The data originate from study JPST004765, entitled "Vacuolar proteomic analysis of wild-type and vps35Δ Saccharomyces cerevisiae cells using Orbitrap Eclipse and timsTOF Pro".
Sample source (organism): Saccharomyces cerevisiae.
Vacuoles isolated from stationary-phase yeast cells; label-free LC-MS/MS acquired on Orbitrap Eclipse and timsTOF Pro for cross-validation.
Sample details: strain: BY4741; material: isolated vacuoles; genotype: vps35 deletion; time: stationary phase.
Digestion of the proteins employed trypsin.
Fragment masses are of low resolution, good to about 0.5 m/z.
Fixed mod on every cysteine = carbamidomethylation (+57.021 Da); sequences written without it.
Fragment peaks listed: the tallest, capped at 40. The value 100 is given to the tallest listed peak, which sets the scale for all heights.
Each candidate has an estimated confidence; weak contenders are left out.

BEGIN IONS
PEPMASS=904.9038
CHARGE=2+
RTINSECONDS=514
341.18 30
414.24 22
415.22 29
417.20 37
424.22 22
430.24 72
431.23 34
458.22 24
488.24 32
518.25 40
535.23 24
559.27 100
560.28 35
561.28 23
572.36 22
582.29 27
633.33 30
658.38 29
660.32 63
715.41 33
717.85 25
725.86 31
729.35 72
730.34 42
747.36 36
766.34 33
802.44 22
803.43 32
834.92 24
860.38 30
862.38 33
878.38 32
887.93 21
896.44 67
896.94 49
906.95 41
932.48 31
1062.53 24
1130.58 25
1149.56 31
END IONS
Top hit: AATDAETSMESGSSSHLK
Confidence in the match: confident
Mods: none; Share of listed intensity explained: 48%; Backbone bonds with an ion: 9 of 17; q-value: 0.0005; Protein match: Divalent cation/proton antiporter GDT1 (GDT1, P38301); Location: 23-40; Precursor neutral mass: 1807.793 Da; Termini: one end was not made by the enzyme; Order not shown by the fragments: A1-D4, S13-K18
Annotation: 658.38 (y6); 715.41 (y7); 802.44 (y8); 1062.53 (y10); 1149.56 (y11); 725.86 (y14++); 430.24 (b5); 559.27 (b6); 660.32 (b7); 747.36 (b8); 878.38 (b9); 341.18 (b4-H2O); 729.35 (b8-H2O); 860.38 (b9-H2O); 560.28 (b6 iso1); 730.34 (b8-H2O iso1)